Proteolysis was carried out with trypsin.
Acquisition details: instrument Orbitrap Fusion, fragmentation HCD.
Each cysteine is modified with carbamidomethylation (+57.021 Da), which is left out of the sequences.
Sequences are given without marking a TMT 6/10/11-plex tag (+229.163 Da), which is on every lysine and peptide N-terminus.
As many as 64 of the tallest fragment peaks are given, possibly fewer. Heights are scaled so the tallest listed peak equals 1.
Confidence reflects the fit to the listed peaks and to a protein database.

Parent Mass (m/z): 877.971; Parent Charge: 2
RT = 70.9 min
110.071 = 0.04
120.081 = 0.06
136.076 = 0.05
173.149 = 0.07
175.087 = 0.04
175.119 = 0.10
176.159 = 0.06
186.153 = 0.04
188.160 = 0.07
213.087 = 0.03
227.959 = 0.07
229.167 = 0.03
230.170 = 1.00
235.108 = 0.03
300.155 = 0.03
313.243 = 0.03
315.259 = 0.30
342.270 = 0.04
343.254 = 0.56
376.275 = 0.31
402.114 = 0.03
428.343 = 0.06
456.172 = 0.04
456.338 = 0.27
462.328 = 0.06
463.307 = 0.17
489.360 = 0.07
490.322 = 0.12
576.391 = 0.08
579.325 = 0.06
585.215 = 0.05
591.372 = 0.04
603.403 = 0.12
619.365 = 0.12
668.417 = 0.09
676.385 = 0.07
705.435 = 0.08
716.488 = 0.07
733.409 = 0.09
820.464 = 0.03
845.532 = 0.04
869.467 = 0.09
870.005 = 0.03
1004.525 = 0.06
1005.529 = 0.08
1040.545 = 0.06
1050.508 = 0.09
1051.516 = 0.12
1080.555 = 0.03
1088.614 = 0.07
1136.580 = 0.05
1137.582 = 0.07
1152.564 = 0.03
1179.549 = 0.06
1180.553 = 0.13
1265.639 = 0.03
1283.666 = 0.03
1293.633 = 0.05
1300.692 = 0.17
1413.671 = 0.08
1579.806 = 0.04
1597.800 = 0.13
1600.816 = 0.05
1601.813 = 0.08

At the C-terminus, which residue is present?
Residue: lysine (K).

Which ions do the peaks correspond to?
120.081: Imm-F
230.170: intact tag
315.259: a1+
343.254: b1+
376.275: y1+
462.328: a2+
463.307: y2+
490.322: b2+
576.391: y3+
591.372: a3+
619.365: b3+
676.385: b4+
705.435: y4+
733.409: b5+
820.464: y5+
1004.525: y6-H2O+
1050.508: b7+
1136.580: y8+
1179.549: b8+

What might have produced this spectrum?
LFEGGW(ox)DEISK
Probability correct: 90%

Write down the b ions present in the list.
b1, b2, b3, b4, b5, b7 and b8.

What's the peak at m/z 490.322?
At m/z 490.322 the ion is b2+, which denotes the first 2 residues (LF), charge 1+.

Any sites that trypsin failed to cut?
Zero missed sites.